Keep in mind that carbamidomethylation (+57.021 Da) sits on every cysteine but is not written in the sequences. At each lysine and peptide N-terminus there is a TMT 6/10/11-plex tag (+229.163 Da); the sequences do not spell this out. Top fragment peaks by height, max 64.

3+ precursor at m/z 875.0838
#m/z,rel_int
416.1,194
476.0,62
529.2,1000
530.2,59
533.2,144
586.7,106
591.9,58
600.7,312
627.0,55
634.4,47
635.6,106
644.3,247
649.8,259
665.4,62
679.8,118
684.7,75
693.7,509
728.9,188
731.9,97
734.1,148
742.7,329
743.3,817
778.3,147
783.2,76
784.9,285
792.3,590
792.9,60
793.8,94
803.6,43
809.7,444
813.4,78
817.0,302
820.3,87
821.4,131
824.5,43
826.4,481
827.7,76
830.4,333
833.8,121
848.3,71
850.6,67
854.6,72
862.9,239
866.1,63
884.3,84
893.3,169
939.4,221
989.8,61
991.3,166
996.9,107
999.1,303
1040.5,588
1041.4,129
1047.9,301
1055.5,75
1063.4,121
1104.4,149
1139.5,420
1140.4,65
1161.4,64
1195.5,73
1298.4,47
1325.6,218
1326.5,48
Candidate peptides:
1. S(ph)FSTGSDLGHWVTTPPDIPGSR (confidence 35%)
2. SFS(ph)TGSDLGHWVTTPPDIPGSR (confidence 35%)
3. SFSTGS(ph)DLGHWVTTPPDIPGSR (confidence 25%)
Too few site-determining ions to place the modification firmly.
Assigned peaks (first sequence): {"416.1": "y4", "529.2": "y5", "530.2": "y5 M+1", "533.2": "b3-H3PO4", "600.7": "b10-H3PO4++", "644.3": "y6", "649.8": "b10++", "693.7": "b11-H3PO4++", "731.9": "y13++", "742.7": "b11++", "778.3": "b6-H3PO4", "783.2": "b12-H2O++", "792.3": "b12++", "793.8": "b13-H3PO4++", "817.0": "y15++", "820.3": "y8-H2O", "821.4": "y8-NH3", "833.8": "b13-H2O++", "848.3": "a6", "884.3": "b14-H2O++", "893.3": "b7-H3PO4 or b14++", "939.4": "y9", "991.3": "b7", "996.9": "y19++", "999.1": "b17-H3PO4++", "1040.5": "y10", "1041.4": "y10 M+1", "1047.9": "b17++", "1055.5": "b18-H3PO4++", "1063.4": "b9-H3PO4", "1104.4": "b8", "1139.5": "y11", "1140.4": "y11 M+1", "1161.4": "b9", "1298.4": "b10", "1325.6": "y12", "1326.5": "y12 M+1"}

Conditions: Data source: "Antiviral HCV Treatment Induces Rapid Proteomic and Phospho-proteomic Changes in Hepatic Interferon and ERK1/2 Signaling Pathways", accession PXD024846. The sample was taken from Homo sapiens. Recorded for this sample: material: liver biopsy; clinical group: chronic hepatitis C virus infection; treatment: before and after direct-acting antiviral therapy mixed in TMT plex. The instrument used was Orbitrap Fusion. Fragment m/z values are accurate only to about 0.5.